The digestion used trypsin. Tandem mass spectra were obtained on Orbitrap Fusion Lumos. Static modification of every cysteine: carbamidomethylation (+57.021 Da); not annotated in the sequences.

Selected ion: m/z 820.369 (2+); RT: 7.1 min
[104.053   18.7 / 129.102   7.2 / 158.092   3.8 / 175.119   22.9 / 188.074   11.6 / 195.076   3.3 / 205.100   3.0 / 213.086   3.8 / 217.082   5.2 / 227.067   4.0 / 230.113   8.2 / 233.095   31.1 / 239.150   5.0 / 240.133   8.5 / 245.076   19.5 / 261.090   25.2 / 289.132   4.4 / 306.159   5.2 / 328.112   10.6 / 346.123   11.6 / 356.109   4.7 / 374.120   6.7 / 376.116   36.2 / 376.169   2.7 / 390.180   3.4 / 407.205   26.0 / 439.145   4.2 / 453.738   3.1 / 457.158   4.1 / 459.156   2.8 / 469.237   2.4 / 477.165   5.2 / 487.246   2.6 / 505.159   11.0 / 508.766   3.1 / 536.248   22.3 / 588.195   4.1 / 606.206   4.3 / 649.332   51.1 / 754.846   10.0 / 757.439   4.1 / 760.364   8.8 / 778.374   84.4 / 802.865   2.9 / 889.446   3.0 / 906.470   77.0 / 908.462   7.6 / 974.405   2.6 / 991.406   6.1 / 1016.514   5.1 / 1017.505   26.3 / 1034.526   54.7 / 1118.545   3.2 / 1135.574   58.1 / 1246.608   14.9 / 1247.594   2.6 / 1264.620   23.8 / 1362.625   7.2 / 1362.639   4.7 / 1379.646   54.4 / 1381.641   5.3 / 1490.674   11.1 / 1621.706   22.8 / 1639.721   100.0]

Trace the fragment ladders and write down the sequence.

The precursor is at m/z 820.369, its charge is 2+, and its neutral mass is 1638.723 Da.

Here is the y series, read from the C-terminus and starting from water plus a proton (19.018):
y1 175.119: +156.101 = R
y2 306.159: +131.040 = M
y3 407.205: +101.046 = T
y4 536.248: +129.043 = E
y5 649.332: +113.084 = L/I
y6 778.374: +129.042 = E
y7 906.470: +128.096 = K
y8 1034.526: +128.056 = Q
y9 1135.574: +101.048 = T
y10 1264.620: +129.046 = E
y11 1379.646: +115.026 = D
Subtract the last y ion from the whole peptide (MH+): 260.08 = a gap, perhaps E + M

The b series is read from the N-terminus and starts from a proton (1.007):
b2 261.090: +260.083 = a gap, perhaps E + M
b3 376.116: +115.026 = D
b4 505.159: +129.043 = E
b5 606.206: +101.047 = T
b? 991.406: +385.200 = a gap, not read here

Putting the steps together: [260.083]DETQKELETMR. This is not a full sequence. Leu and Ile weigh the same, so both are written L.

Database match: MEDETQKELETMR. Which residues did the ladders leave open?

The gap of 260.083 is ME, calculated 260.083.
Whole peptide: calculated 1638.723 Da, measured 1638.723.

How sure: very strong
Interpreted peaks: 104.053 is immonium M, 158.092 is y1-NH3, 175.119 is y1, 217.082 is internal ED-CO, 227.067 is internal ED-H2O, 230.113 is internal TQ, 233.095 is a2, 245.076 is internal ED, 261.090 is b2, 289.132 is y2-NH3, 306.159 is y2, 328.112 is internal DET-H2O, 346.123 is internal DET, 356.109 is internal EDE-H2O, 374.120 is internal EDE, 376.116 is b3, 390.180 is y3-NH3, 407.205 is y3, 453.738 is y7++, 477.165 is a4, 487.246 is internal ETQK, 505.159 is b4, 508.766 is y8-H2O++, 536.248 is y4, 588.195 is b5-H2O, 606.206 is b5, 649.332 is y5, 754.846 is y12++, 760.364 is y6-H2O, 778.374 is y6, 889.446 is y7-NH3, 906.470 is y7, 991.406 is b8, 1016.514 is y8-H2O, 1017.505 is y8-NH3, 1034.526 is y8, 1118.545 is y9-NH3, 1135.574 is y9, 1246.608 is y10-H2O, 1247.594 is y10-NH3, 1264.620 is y10, 1362.625 is y11-NH3, 1379.646 is y11, 1490.674 is y12-H2O, 1639.721 is precursor